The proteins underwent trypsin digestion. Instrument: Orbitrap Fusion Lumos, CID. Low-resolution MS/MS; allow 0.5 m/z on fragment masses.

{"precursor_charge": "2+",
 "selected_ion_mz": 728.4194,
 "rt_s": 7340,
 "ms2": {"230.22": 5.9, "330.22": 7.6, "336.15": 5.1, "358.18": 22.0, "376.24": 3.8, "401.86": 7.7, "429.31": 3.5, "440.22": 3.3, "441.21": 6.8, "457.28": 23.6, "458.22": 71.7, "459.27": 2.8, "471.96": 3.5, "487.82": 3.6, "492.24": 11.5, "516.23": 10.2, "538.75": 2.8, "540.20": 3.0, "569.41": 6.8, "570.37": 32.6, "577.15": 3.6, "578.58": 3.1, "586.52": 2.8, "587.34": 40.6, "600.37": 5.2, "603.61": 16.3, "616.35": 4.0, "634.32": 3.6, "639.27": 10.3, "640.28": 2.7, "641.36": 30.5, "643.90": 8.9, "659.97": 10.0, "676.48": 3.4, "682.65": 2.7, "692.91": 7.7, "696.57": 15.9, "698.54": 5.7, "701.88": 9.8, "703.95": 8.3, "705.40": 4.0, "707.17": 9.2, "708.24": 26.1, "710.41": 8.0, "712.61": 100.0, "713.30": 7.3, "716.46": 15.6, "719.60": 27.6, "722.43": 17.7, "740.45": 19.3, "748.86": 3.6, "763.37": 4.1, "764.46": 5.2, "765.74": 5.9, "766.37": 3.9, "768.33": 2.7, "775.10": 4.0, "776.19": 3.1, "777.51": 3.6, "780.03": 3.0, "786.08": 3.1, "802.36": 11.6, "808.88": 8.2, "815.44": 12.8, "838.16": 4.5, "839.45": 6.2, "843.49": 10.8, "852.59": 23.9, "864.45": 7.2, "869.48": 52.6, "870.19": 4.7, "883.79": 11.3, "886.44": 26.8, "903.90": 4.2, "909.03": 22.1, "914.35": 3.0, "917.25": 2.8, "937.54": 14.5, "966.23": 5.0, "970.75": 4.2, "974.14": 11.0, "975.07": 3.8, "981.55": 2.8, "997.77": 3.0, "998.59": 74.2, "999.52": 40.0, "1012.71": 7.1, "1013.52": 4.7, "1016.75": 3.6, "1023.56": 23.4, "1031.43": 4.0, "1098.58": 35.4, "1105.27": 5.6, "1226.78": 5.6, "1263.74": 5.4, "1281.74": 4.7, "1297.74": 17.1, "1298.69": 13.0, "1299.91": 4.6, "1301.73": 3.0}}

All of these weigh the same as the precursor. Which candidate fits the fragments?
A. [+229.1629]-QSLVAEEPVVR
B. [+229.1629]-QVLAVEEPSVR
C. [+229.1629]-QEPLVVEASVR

Select B ([+229.1629]-QVLAVEEPSVR). Matched b and y ions by option: 3 for A, 14 for B and 5 for C.

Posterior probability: 0.99
Peak labels:
458.22: y4
587.34: y5
716.46: y6
815.44: y7
886.44: y8
999.52: y9
1098.58: y10
358.18: b1
457.28: b2
570.37: b3
641.36: b4
740.45: b5
869.48: b6
998.59: b7
1281.74: b10
441.21: y4-NH3
722.43: b5-H2O
1263.74: b10-H2O
330.22: a1
429.31: a2
719.60: precursor-H2O++
459.27: y4 isotope